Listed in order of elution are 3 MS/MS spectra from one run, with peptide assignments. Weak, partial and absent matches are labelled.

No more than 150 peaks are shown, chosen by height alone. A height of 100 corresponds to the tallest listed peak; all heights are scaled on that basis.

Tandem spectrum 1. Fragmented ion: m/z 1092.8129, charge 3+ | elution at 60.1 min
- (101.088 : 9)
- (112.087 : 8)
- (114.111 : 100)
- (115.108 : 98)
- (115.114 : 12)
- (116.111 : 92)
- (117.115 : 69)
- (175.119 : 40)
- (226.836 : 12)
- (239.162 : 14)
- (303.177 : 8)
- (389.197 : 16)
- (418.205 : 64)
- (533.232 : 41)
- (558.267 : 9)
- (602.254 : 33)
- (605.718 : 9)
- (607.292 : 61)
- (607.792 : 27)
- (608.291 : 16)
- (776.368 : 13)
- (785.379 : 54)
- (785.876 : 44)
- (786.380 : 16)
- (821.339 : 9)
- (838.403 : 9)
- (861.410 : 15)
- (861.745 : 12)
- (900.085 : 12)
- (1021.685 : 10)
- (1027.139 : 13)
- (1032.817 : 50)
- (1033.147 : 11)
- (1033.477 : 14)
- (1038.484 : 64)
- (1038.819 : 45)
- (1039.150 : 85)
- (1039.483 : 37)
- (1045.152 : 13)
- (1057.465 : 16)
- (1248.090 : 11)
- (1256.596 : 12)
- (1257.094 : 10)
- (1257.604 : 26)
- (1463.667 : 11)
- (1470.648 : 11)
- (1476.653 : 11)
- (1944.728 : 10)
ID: unidentified

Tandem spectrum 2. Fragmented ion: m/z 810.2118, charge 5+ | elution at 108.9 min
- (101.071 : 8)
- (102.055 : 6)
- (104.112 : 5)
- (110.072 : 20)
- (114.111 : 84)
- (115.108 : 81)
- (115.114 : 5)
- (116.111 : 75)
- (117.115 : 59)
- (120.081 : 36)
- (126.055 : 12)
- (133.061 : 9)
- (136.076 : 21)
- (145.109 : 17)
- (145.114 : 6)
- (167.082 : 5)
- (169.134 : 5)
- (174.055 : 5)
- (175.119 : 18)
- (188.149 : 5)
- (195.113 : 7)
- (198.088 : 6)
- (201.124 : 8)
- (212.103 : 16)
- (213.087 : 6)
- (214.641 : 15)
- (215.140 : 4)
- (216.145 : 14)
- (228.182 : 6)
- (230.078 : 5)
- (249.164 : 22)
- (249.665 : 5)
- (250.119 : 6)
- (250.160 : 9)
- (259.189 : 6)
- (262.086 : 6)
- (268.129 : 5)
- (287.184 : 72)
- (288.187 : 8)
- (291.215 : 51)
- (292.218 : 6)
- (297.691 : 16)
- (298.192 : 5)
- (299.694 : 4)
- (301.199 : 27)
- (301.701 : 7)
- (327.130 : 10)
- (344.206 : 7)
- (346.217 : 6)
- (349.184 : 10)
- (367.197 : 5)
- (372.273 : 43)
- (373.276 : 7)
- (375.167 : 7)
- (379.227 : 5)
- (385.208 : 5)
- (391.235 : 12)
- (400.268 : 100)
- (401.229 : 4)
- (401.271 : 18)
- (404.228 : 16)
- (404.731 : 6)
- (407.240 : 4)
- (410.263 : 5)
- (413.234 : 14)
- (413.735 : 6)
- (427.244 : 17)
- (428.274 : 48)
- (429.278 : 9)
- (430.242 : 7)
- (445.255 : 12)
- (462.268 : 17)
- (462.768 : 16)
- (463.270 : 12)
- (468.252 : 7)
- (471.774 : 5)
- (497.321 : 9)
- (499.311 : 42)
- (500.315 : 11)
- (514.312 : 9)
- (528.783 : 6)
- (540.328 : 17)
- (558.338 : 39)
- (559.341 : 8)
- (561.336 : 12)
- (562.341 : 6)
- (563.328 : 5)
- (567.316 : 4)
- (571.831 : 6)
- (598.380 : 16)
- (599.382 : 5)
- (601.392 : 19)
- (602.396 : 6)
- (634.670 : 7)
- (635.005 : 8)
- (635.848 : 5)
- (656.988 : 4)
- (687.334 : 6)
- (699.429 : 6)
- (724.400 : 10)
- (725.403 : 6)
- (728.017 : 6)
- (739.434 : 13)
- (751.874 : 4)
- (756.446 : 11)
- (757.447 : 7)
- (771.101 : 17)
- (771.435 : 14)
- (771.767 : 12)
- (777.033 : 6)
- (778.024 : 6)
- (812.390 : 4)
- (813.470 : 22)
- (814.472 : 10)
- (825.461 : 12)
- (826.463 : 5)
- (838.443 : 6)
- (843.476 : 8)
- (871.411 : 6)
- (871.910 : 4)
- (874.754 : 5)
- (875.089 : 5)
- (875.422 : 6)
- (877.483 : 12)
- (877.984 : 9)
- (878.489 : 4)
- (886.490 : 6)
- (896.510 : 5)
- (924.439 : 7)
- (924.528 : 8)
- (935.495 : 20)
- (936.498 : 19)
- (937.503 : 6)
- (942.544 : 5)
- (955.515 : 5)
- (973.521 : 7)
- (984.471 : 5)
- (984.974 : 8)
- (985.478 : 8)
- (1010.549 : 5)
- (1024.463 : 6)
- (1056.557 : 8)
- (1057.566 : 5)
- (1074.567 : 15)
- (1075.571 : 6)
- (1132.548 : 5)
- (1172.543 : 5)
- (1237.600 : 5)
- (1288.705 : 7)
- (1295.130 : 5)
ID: (+144.10)-AAGTLLNGPPQFS(+79.97)TT(+79.97)PEIK(+144.10)APEPLSSLK(+144.10)SM(+15.99)AER
Confidence: 10%
Next best: (+144.10)-AAGTLLNGPPQFSTTPEIK(+144.10)APEPLSS(+79.97)LK(+144.10)S(+79.97)M(+15.99)AER (prob. 10%); (+144.10)-AAGTLLNGPPQFST(+79.97)T(+79.97)PEIK(+144.10)APEPLSSLK(+144.10)SM(+15.99)AER (prob. 5%); (+144.10)-AAGTLLNGPPQFSTTPEIK(+144.10)APEPLS(+79.97)S(+79.97)LK(+144.10)SM(+15.99)AER (prob. 5%); something unlisted (prob. 70%)
Localization is not certain.
Marked peaks for the first candidate: [(101.071, "Q immonium"), (102.055, "E immonium"), (114.111, "reporter ion"), (115.108, "reporter ion"), (115.114, "reporter ion"), (116.111, "reporter ion"), (117.115, "reporter ion"), (120.081, "F immonium"), (145.109, "cleaved tag"), (175.119, "y1"), (188.149, "a1"), (216.145, "b1"), (259.189, "a2"), (287.184, "b2"), (288.187, "b2 13C"), (344.206, "b3"), (385.208, "internal-PLSS"), (427.244, "b4-H2O"), (445.255, "b4"), (540.328, "b5-H2O"), (558.338, "b5"), (559.341, "b5 13C"), (825.461, "b8-NH3"), (826.463, "b8-NH3 13C"), (838.443, "y14²⁺")]
Looks chimeric with: (+144.10)-HGGYQPSDEHK(+144.10)TDLNPDNLQGGDDLDPNYVLSSR (5+), giving y3 349.184, y4 462.268, y5 561.336, b5 687.334, y6 724.400, y8 935.495

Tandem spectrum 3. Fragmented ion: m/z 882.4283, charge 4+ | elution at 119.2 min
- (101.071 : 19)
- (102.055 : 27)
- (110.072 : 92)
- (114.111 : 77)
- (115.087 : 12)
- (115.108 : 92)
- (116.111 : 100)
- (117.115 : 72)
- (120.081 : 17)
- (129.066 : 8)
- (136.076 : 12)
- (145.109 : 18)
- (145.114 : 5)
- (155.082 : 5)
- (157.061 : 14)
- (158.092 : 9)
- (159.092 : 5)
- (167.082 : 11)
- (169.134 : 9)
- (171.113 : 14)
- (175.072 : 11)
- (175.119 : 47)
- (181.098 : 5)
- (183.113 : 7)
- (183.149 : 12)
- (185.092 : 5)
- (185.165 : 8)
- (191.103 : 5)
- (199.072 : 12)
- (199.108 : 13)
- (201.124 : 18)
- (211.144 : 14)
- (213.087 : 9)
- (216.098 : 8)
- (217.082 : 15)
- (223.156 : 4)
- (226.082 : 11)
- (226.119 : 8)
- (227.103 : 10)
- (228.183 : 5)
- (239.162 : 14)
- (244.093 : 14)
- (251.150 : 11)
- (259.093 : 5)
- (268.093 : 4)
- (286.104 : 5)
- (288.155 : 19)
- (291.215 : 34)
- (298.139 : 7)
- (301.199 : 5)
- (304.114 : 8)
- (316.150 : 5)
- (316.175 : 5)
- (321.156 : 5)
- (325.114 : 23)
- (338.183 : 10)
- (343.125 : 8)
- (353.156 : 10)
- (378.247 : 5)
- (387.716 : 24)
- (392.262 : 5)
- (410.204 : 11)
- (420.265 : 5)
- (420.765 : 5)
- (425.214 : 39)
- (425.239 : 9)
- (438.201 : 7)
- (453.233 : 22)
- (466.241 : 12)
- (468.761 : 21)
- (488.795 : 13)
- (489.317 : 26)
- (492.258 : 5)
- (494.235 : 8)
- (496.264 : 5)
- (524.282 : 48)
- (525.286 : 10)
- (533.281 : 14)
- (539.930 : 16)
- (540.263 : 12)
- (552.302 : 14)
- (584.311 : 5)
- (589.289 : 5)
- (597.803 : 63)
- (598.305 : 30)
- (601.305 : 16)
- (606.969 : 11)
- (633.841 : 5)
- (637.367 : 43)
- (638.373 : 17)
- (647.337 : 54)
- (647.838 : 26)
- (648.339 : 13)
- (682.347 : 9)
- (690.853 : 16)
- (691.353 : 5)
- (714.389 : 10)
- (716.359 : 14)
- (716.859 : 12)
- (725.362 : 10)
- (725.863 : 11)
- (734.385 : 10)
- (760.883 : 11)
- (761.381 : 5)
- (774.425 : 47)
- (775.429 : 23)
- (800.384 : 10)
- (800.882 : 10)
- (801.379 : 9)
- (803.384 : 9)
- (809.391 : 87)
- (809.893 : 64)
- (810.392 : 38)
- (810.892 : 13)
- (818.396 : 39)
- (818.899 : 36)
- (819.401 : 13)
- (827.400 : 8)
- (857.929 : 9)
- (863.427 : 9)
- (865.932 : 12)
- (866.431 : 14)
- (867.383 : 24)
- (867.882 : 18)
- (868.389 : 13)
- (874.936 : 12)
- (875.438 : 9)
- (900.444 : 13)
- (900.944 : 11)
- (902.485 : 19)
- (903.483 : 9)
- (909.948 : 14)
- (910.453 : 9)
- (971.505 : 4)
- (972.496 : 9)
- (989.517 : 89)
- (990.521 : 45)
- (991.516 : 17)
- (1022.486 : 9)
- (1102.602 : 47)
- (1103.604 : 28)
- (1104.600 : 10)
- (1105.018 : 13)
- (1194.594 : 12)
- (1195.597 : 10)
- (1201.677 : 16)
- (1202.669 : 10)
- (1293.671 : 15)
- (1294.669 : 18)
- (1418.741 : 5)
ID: unknown

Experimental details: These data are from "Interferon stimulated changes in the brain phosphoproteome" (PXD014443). The sample was prepared from Mus musculus. The sample: material: primary astrocytes; extract: singly phosphorylated peptides; fraction: 2. Enzyme used for proteolysis: trypsin. Mass spectrometer: Q Exactive.